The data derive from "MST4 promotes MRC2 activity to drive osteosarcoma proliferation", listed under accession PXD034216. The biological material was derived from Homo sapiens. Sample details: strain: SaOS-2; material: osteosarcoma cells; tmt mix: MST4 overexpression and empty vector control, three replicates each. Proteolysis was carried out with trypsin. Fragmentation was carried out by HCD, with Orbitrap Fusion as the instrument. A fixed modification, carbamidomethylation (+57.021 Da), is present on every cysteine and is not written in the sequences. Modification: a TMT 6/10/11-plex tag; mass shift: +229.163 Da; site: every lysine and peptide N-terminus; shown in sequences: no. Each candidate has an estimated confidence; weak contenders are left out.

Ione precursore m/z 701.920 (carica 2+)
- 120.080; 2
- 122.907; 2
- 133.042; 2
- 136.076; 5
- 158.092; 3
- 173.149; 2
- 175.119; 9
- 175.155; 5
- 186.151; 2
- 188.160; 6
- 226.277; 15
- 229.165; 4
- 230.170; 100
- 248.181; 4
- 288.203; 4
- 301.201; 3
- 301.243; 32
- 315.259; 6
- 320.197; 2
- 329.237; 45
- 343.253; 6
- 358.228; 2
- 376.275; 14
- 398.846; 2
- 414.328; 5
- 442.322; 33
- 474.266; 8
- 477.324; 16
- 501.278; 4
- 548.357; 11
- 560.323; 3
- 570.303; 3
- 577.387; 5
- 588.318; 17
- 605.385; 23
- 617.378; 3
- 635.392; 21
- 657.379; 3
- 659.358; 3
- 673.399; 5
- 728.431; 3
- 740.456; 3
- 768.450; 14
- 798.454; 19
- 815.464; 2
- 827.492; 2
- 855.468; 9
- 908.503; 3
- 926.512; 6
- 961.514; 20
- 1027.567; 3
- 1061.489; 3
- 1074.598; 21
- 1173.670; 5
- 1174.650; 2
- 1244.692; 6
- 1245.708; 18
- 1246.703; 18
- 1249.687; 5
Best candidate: VLYYSATK 99%
Mods: only the fixed ones
Calculated monoisotopic mass: 1401.8273 Da
From protein: DNA (cytosine-5)-methyltransferase 1 (DNMT1, P26358)
Residues: 921-928
Peak annotations: {"Imm-Y": 136.076, "whole tag": 230.170, "a(1)": 301.243, "b(1)": 329.237, "y(1)": 376.275, "a(2)": 414.328, "b(2)": 442.322, "y(2)": 477.324, "y(3)": 548.357, "a(3)": 577.387, "b(3)": 605.385, "y(4)-18": 617.378, "y(4)": 635.392, "a(4)": 740.456, "b(4)": 768.450, "y(5)": 798.454, "b(5)": 855.468, "b(6)-18": 908.503, "b(6)": 926.512, "y(6)": 961.514, "b(7)": 1027.567, "y(7)": 1074.598}